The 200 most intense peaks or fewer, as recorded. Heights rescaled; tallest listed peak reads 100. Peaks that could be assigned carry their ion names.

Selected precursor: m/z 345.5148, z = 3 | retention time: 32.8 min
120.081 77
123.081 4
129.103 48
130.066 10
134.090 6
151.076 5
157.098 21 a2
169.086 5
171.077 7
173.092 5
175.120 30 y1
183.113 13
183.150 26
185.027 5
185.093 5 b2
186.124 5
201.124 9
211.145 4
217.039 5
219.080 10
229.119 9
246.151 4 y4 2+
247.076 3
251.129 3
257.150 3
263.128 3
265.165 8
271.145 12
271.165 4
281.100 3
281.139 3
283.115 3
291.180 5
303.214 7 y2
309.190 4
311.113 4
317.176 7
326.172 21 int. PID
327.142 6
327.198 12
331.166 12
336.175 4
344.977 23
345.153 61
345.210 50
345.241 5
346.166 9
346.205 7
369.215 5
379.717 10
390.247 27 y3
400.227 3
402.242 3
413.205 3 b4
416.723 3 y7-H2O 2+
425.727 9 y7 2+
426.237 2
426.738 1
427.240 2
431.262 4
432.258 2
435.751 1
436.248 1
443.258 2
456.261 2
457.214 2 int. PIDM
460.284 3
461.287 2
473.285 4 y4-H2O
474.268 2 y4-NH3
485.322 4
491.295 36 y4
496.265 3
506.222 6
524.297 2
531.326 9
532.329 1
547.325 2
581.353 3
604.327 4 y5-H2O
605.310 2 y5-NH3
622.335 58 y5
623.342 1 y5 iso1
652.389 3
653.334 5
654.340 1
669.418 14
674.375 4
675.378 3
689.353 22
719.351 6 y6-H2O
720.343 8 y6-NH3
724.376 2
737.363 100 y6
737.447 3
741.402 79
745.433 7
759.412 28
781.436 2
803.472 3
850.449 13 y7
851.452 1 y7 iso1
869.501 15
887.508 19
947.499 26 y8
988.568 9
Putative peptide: SPIDMTSKR
How sure: confident, 99%
Mods: none | Mass error: -0.1 ppm | Backbone bonds with an ion: 8 of 8 | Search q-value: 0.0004 | Protein match: Nuclear factor interleukin-3-regulated protein (NFIL3, Q16649) | Measured neutral mass: 1033.523 Da | Order not shown by the fragments: none

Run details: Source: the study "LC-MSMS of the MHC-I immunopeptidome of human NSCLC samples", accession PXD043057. Organism(s): Homo sapiens. Experimental condition: material: lung tumor tissue; clinical group: non-small cell lung carcinoma; extract: MHC class I immunoprecipitation (W6/32), eluted peptides. No protease was used to prepare these peptides. Acquisition instrument: orbitrap.